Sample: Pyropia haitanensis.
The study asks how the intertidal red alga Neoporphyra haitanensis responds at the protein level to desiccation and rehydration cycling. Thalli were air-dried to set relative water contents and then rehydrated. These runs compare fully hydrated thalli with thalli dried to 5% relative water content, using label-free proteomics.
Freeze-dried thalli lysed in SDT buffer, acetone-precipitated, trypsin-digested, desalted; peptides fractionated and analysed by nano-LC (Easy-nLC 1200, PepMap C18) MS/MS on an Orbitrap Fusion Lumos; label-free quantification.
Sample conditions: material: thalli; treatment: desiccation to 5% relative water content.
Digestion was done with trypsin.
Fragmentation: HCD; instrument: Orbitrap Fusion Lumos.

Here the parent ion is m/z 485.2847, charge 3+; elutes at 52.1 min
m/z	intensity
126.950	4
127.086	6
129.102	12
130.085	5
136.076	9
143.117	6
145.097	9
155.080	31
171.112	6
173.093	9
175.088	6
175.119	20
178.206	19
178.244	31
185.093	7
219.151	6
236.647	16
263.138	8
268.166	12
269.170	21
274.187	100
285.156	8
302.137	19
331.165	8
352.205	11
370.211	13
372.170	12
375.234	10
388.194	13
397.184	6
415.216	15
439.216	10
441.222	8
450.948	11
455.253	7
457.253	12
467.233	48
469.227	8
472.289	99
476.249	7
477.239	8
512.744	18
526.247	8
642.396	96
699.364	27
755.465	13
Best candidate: TAEIVNALGLPSLR (prob. 99%)
Monoisotopic mass: 1452.8300 Da | Precursor error: +1.5 ppm | Bond coverage: 8 of 13 | Observed mass: 1452.832 Da
Explained peaks: 175.119 = y1 | 375.234 = y3 | 472.289 = y4 | 236.647 = y4^2 | 642.396 = y6 | 755.465 = y7 | 173.093 = b2 | 302.137 = b3 | 415.216 = b4 | 699.364 = b7 | 455.253 = y4-17 | 155.080 = b2-18 | 145.097 = a2 | 143.117 = internal LG-28 | 171.112 = internal LG | 185.093 = internal PS | 268.166 = internal GLP | 285.156 = internal VNA